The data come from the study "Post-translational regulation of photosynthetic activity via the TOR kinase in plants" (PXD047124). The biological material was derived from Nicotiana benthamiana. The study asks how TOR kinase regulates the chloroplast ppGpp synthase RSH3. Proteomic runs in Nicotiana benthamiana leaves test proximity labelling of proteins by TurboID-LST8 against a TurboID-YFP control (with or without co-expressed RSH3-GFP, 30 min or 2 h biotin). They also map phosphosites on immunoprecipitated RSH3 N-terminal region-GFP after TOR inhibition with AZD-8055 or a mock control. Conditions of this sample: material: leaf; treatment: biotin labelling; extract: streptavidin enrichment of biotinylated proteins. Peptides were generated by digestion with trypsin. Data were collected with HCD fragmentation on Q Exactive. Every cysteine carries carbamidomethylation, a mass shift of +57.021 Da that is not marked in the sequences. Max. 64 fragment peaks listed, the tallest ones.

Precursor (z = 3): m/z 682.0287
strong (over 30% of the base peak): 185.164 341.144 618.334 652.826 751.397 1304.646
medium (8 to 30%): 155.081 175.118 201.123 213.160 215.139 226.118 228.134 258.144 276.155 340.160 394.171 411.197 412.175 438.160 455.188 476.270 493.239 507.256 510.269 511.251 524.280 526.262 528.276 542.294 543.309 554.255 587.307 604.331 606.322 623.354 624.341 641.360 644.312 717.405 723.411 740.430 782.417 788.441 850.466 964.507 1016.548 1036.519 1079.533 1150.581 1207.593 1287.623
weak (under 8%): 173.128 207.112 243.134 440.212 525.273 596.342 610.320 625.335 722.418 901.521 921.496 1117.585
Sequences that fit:
#1 VIANGSVVPGADNVFQSLEK: 99%
Mods: none
Chemical formula: C90H146N24O30
Matched intensity: 65%
Peak identities:
155.081 internal PG
173.128 internal SL-CO
185.164 a2
201.123 internal SL
213.160 b2
215.139 internal LE-CO
226.118 internal PGA
243.134 internal LE
258.144 y2-H2O
276.155 y2
341.144 internal PGAD
455.188 internal PGADN
476.270 y4
524.280 b6-H2O
542.294 b6
554.255 internal PGADNV
587.307 y5-NH3
604.331 y5
623.354 b7-H2O
641.360 b7
644.312 y12-NH3(2+)
652.826 y12(2+)
722.418 b8-H2O
740.430 b8
751.397 y6
850.466 y7
964.507 y8
1079.533 y9
1150.581 y10
1207.593 y11
1287.623 y12-NH3
1304.646 y12